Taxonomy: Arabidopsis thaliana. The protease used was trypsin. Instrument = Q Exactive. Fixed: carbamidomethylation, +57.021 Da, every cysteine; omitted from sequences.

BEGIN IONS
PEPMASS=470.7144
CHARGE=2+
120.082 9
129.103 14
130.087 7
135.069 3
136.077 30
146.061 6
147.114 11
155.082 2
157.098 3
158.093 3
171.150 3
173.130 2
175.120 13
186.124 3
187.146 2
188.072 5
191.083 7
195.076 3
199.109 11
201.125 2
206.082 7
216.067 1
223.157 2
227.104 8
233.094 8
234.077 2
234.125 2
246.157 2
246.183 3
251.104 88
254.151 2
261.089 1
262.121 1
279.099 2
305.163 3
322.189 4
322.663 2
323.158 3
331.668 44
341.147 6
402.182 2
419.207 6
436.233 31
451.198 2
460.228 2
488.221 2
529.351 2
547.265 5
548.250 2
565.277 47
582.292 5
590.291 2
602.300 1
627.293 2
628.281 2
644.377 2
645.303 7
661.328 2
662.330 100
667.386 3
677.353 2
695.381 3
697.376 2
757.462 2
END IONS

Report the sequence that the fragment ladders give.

The precursor at m/z 470.7144, charge 2+, has a neutral mass of 939.414 Da.

y ladder as read from the C-terminus, with water plus a proton (19.018) as the base:
y1 175.120: +156.102 = R
y2 322.189: +147.069 = F
y3 436.233: +114.044 = N
y4 565.277: +129.044 = E
y5 662.330: +97.053 = P
MH+ - last y ion: 278.09 = possibly D + Y, or F + M, or M + M(+15.99)

Partial sequence: (278.09 Da)PENFR.

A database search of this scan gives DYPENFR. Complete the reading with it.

278.09 Da is DY, whose residues add up to 278.090.
Its calculated mass is 939.409 Da, and the precursor gives 939.414.

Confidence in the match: 99%
Assigned peaks: imm(F) at 120.082, imm(Y) at 136.077, y1-NH3 at 158.093, y1 at 175.120, internal PE-CO at 199.109, internal PE at 227.104, internal NF-CO at 234.125, a2 at 251.104, b2-H2O at 261.089, internal NF at 262.121, b2 at 279.099, y2-NH3 at 305.163, y2 at 322.189, y5-H2O²⁺ at 322.663, y5-NH3²⁺ at 323.158, y5²⁺ at 331.668, internal PEN at 341.147, y3-NH3 at 419.207, y3 at 436.233, y4-H2O at 547.265, y4-NH3 at 548.250, y4 at 565.277, y5-NH3 at 645.303, y5 at 662.330